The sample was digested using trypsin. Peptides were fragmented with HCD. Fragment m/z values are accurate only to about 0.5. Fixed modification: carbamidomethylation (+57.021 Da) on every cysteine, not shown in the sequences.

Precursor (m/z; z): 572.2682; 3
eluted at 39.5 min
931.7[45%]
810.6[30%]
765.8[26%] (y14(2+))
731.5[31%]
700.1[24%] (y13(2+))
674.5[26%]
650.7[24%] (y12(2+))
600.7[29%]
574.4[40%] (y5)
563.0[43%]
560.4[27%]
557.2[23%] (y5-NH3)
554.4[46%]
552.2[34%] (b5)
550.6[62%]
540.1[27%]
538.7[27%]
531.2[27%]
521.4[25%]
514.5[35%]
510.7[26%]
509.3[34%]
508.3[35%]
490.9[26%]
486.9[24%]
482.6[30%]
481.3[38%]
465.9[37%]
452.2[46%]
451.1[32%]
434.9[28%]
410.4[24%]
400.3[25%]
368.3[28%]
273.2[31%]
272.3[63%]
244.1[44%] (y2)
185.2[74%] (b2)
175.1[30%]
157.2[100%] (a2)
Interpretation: ALMVHVGGDNM[Oxidation]SDQPK
Confidence in the match: 95%
Modified residues: oxidation on M11; Theoretical neutral mass: 1713.7814 Da; Backbone bonds with an ion: 6 of 15; Order not shown by the fragments: A1-L2, V6-M11, S12-Q14, P15-K16